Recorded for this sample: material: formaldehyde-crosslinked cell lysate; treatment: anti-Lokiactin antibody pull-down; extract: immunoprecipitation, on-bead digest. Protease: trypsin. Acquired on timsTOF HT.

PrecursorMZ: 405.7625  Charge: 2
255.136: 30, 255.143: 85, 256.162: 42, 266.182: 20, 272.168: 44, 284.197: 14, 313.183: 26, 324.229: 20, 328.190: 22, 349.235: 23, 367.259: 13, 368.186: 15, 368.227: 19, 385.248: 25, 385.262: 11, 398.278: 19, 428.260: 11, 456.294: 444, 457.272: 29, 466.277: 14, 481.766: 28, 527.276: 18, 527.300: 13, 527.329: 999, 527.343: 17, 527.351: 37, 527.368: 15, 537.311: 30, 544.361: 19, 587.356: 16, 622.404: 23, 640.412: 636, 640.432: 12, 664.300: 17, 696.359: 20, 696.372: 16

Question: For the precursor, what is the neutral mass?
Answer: 809.510 Da, from (m/z − 1.00728) × 2.

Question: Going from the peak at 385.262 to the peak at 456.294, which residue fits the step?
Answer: Here the gap is 71.032, a match for alanine (A) with its residue mass of 71.037.

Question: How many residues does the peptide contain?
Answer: 8 residues long.

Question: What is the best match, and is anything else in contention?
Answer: GLLAAIPR - very high, 99%

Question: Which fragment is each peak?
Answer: {"y2": 272.168, "y3": 385.262, "y4": 456.294, "y5": 527.329, "y6": 640.412, "b3": 284.197, "y2-17": 255.143, "y3-17": 368.227, "b3-18": 266.182}

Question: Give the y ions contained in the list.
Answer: y2, y3, y4, y5 and y6.

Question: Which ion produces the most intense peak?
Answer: The peak at m/z 527.329 is the ion y5, which here means the last 5 residues (AAIPR), charge 1+.

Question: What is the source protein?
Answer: Vitamin B12 import ATP-binding protein BtuD (NEF87_000726, A0ABY6HLQ3), residues 313 to 320.

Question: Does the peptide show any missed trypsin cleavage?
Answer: No missed cleavages.